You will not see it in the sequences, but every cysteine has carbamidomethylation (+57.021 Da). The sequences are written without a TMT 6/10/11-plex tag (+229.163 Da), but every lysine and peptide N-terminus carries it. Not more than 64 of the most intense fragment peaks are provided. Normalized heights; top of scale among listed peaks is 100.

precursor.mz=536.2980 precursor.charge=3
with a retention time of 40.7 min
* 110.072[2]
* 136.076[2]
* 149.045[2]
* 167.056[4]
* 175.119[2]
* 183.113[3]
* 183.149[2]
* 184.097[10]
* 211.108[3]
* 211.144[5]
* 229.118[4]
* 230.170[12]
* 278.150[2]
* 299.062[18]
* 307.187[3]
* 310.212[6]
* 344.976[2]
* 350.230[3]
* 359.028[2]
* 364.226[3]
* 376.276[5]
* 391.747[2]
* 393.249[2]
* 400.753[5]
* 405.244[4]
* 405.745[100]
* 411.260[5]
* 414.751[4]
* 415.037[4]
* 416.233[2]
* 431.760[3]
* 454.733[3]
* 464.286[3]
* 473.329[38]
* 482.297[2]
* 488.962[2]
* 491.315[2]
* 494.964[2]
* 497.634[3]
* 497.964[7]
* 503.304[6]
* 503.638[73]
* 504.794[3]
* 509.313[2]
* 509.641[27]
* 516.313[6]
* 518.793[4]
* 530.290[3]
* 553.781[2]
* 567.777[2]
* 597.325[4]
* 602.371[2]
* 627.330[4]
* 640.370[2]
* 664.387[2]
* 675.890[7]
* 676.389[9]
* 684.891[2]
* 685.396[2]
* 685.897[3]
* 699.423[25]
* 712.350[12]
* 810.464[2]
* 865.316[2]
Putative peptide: FRPPT[Phospho]PEPK
Chance of being right: 99%
Formula: C66[13C]8H118N15[15N]2O20P; Calculated monoisotopic mass: 1605.8686 Da; Mass error: +2.2 ppm; Share of listed intensity explained: 57%; Bond coverage: 5 of 8; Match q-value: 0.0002; Protein match: Large ribosomal subunit protein mL45 (Mrpl45, Q9D0Q7)
Fragment matches:
whole tag 230.170
b3-NH3²⁺ 307.187
b4²⁺ 364.226
y1 376.276
b5-H3PO4²⁺ 405.745
b5²⁺ 454.733
y2 473.329
p-H3PO4³⁺ 503.638
b2-NH3 516.313
b7-H3PO4²⁺ 518.793
p-H2O³⁺ 530.290
b7²⁺ 567.777
y3 602.371
y4 699.423

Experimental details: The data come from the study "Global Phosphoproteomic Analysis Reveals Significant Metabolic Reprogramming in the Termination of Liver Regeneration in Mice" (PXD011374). In terms of species, the sample is from Mus musculus. Experimental condition: material: liver; extract: phosphopeptides (IMAC enrichment). Protease: trypsin. Setup: Q Exactive Plus, HCD.